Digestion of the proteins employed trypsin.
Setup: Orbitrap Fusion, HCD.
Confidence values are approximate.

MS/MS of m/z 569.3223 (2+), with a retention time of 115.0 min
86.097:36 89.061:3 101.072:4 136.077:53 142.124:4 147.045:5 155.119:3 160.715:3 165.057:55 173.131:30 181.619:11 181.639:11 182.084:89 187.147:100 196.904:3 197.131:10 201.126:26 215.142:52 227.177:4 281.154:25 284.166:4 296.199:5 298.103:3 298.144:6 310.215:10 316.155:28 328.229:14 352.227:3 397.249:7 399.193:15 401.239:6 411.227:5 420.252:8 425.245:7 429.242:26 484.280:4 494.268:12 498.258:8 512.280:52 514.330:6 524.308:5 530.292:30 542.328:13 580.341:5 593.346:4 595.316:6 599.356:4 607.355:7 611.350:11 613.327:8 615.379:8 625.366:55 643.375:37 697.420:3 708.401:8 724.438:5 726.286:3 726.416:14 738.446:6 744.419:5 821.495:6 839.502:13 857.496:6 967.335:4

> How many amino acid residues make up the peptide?
It has 10 residues.

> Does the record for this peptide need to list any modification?
No, none.

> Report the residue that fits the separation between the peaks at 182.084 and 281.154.
Peak-to-peak difference 99.070; matches valine (V), residue mass 99.068.

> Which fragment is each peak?
86.097: L/I immonium, 136.077: Y immonium, 173.131: LS-CO internal, 182.084: y1, 187.147: a2, 197.131: b2-H2O, 201.126: LS internal, 215.142: b2, 227.177: IL internal, 281.154: y2, 298.144: LSD-H2O internal, 310.215: b3-H2O, 316.155: LSD internal, 328.229: b3, 397.249: b4-H2O, 429.242: ILSD internal, 512.280: b5-H2O, 530.292: b5, 615.379: a6, 625.366: b6-H2O, 643.375: b6, 738.446: b7-H2O, 839.502: b8-H2O

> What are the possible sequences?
{"TILSDLITVY": 0.99}

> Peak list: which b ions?
b2, b3, b5 and b6.

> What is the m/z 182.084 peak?
The signal at m/z 182.084 corresponds to y1, namely the last residue (Y), charge 1+.